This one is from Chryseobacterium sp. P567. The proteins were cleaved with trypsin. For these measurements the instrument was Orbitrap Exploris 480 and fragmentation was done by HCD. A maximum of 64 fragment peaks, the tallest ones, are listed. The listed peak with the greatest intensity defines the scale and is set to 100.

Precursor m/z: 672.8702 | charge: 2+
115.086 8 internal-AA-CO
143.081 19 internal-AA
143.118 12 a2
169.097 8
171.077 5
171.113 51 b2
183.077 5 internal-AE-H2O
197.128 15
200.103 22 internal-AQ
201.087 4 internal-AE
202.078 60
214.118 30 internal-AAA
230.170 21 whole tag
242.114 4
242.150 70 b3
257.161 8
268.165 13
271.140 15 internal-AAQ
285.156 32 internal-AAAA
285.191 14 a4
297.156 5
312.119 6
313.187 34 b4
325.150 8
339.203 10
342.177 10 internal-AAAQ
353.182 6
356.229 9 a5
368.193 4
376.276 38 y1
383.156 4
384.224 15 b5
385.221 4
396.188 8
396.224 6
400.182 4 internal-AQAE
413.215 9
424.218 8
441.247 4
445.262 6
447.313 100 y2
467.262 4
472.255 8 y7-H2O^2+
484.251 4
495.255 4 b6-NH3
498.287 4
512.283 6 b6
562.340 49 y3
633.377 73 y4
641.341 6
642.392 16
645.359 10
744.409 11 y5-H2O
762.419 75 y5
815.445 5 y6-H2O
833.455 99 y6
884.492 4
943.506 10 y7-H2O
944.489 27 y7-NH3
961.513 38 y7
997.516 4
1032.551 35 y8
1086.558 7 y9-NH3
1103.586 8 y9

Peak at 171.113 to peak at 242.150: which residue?
The separation is 71.037, consistent with alanine (A) at residue mass 71.037.

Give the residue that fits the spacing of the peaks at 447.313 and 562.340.
The residue mass of aspartate (D) is 115.027, which matches the gap of 115.027.

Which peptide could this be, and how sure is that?
VAAAAQAEADAK[TMT6plex]
P(correct): 99%